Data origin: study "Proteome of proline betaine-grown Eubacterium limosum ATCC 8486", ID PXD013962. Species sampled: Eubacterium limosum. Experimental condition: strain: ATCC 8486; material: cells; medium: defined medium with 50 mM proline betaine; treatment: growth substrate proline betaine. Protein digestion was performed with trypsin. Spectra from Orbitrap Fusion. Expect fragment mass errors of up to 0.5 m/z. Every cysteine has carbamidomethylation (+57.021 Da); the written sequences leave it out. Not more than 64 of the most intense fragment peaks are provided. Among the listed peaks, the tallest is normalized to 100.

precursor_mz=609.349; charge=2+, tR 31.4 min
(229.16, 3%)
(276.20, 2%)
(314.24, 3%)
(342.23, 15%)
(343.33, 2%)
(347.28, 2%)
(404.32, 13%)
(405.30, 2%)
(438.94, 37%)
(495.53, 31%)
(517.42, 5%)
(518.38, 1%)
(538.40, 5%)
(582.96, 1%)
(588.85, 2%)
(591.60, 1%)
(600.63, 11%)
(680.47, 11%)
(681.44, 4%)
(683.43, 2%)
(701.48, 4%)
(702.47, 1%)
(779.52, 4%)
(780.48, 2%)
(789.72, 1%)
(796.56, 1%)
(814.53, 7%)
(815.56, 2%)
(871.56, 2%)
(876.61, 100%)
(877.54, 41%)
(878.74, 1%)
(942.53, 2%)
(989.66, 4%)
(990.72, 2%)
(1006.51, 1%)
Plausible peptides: {"LDIPVYLGATR": "very strong"}
Modified residues: none
Calculated mass: 1216.6816 Da
Intensity explained: 97%
Bond coverage: 8 of 10
Residues whose order the peaks leave open: L1-D2, T10-R11
Assigned peaks: 276.20: y2, 347.28: y3, 404.32: y4, 517.42: y5, 680.47: y6, 779.52: y7, 876.61: y8, 438.94: y8(2+), 989.66: y9, 495.53: y9(2+), 229.16: b2, 342.23: b3, 538.40: b5, 701.48: b6, 814.53: b7, 871.56: b8, 683.43: b6-H2O, 796.56: b7-H2O, 314.24: a3, 600.63: p-H2O(2+), 405.30: y4 iso1, 518.38: y5 iso1, 681.44: y6 iso1, 702.47: b6 iso1, 780.48: y7 iso1, 815.56: b7 iso1, 877.54: y8 iso1, 990.72: y9 iso1